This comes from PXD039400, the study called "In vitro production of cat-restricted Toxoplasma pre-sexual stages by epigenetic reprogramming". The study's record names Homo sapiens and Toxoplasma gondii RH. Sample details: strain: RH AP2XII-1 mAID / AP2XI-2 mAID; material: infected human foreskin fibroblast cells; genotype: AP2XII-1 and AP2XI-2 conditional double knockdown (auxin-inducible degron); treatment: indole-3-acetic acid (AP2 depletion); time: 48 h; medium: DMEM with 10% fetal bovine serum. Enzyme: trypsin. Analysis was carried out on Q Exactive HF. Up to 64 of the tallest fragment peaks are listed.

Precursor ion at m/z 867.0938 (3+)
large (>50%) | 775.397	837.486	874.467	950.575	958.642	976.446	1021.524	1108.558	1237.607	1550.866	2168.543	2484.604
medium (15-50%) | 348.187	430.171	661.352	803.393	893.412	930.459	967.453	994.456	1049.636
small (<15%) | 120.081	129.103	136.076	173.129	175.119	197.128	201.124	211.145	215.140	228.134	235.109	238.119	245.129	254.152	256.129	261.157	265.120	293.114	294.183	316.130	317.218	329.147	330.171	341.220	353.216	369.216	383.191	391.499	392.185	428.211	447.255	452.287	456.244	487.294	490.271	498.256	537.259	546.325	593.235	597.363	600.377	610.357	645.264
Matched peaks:
261.157 → y3 +GGK
348.187 → y4 +S
447.255 → y5 +V
546.325 → y6 +V
661.352 → y7 +D
775.397 → y8 +N
874.467 → y9 +V
1021.524 → y10 +F
1108.558 → y11 +S
1237.607 → y12 +E
293.114 → b2 +YE
392.185 → b3 +V
893.412 → b8
994.456 → b9 +T
129.103 → y1-H2O
930.459 → b9-CH4SO
976.446 → b9-H2O
265.120 → a2
173.129 → internal SL-CO
197.128 → internal LT-H2O
201.124 → internal SL
211.145 → internal PL
215.140 → internal LT
235.109 → internal SF
238.119 → internal PAS-H2O
256.129 → internal PAS
329.147 → internal VND
369.216 → internal GPLT
428.211 → internal VNDV
498.256 → internal PASLE
120.081 → immonium F
136.076 → immonium Y
Match: YEVM[+15.9949]SGPLTPASLESFVNDVVSGGK (prob. 0.99)
Modified residues: oxidation on M4
Formula: C114H179N27O40S
Theoretical neutral mass: 2598.2523 Da
Precursor mass error: +2.8 ppm
Bonds covered: 14 of 24
Protein match: DnaJ domain-containing protein (BN1205_044750, V4ZD10)
Observed mass: 2598.260 Da